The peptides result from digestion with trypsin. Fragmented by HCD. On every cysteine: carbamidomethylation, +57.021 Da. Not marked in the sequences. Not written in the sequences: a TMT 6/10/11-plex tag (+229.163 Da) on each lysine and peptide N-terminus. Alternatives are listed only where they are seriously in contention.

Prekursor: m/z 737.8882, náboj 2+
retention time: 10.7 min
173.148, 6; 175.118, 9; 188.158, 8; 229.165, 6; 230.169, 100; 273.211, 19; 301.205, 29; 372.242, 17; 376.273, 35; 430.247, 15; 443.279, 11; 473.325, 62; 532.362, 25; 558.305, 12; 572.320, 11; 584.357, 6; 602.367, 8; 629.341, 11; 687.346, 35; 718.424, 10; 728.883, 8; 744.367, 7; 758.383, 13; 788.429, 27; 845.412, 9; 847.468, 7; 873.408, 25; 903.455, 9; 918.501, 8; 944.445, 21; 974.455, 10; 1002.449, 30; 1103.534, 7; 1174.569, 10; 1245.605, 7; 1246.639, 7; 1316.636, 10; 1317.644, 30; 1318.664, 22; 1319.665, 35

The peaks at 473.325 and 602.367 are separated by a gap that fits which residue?
The residue mass of glutamate (E) is 129.043, which matches the gap of 129.042.

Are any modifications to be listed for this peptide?
Modifications to report: none.

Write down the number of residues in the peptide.
Length: 10 residues.

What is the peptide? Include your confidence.
AAAEDGEEPK
Assignment confidence: 0.99

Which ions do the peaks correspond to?
whole tag at 230.17, a1 at 273.21, b1 at 301.21, b2 at 372.24, y1 at 376.27, b3 at 443.28, y2 at 473.33, b4 at 572.32, y3-H2O at 584.36, y3 at 602.37, b5 at 687.35, precursor-H2O++ at 728.88, b6 at 744.37, y5 at 788.43, a7 at 845.41, b7 at 873.41, y6 at 903.46, a8 at 974.46, b8 at 1002.45, y8 at 1103.53, y9 at 1174.57

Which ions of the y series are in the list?
y1, y2, y3, y5, y6, y8 and y9.

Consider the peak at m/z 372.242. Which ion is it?
m/z 372.242 = b2; the first 2 residues (AA), charge 1+.

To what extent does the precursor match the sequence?
Since the calculated m/z is 737.8931, the error works out to -6.7 ppm.